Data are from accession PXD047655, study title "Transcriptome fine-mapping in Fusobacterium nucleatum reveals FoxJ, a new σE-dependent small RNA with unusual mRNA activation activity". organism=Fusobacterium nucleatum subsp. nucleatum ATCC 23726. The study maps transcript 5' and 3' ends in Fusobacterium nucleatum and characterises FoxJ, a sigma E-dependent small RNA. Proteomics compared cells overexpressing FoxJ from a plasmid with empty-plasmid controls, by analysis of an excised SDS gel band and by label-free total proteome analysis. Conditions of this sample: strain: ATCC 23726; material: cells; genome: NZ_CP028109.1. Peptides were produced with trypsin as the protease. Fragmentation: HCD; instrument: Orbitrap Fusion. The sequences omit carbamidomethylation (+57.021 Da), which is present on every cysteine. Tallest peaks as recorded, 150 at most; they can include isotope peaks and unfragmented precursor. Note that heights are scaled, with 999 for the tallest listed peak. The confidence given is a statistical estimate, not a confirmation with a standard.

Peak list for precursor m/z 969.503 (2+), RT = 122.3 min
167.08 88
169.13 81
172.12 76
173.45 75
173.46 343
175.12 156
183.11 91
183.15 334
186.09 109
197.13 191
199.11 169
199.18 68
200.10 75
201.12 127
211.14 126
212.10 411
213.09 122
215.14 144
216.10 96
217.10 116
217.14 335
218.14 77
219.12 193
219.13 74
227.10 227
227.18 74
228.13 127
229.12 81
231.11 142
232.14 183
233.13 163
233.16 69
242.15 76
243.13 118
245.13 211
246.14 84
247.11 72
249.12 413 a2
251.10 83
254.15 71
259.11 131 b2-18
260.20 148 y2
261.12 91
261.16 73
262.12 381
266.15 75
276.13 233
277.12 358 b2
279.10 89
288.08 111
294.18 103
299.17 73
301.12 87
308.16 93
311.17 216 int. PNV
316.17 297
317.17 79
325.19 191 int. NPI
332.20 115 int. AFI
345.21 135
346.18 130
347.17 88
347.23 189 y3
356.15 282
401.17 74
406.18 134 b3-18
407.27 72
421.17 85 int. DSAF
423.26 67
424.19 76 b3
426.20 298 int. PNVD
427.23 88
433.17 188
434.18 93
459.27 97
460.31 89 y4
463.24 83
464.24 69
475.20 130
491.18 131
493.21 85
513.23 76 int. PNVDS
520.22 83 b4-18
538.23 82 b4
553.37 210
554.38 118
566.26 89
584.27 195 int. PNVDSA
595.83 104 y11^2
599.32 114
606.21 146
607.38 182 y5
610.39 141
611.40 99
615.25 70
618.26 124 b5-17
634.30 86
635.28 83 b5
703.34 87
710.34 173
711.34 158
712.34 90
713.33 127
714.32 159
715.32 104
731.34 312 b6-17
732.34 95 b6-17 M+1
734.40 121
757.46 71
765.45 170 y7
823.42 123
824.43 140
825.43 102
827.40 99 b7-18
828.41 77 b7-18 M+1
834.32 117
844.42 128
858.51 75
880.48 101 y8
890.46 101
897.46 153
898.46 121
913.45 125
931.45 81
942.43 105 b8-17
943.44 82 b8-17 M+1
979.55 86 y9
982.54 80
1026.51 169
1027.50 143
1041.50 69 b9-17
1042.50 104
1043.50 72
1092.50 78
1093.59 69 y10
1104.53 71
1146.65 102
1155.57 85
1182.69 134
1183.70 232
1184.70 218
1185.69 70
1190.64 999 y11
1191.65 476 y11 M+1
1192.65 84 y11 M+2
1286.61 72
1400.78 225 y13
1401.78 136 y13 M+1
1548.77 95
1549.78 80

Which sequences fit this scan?
EFFNPIPNVDSAFISIK (almost certain, 99%)